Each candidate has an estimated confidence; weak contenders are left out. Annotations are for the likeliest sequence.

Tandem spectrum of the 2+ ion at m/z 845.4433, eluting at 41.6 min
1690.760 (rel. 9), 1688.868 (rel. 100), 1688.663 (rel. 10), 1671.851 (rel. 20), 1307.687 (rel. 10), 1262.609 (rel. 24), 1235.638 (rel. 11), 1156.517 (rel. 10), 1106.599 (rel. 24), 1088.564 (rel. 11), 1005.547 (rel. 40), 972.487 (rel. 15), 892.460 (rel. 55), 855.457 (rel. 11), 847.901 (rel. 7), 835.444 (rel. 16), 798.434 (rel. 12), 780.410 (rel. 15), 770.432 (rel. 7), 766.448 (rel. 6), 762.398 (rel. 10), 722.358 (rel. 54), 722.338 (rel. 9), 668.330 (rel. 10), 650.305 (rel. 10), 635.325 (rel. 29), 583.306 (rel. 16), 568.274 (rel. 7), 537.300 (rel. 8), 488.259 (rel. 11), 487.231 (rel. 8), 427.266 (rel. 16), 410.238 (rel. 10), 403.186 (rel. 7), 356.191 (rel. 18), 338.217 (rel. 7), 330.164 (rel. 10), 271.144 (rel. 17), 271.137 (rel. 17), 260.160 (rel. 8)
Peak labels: 488.26 = y5 | 635.33 = y6 +F | 722.36 = y7 +S | 835.44 = y8 +L | 892.46 = y9 +G | 1005.55 = y10 +L | 1106.60 = y11 +T | 1235.64 = y12 +E | 271.14 = b3 +VNG | 798.43 = b8 | 855.46 = b9 +G | 668.33 = b7-NH3 | 356.19 = int. NGLA
Best match: VNGLAETLGLSFGGQAR
Confidence: 0.90
Chemical formula: C73H120N22O24
Precursor error: -7.4 ppm
Intensity explained: 44%
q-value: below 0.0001
Species: Caulobacter vibrioides
Order not fixed by the main ion series: V1-G3, L4-A5, G13-R17

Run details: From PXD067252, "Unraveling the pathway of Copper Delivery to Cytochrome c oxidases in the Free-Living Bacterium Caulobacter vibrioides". The analysed material came from Caulobacter vibrioides NA1000. Sample conditions: strain: NA1000; material: whole cells. Digest: trypsin. For these measurements the instrument was timsTOF Pro.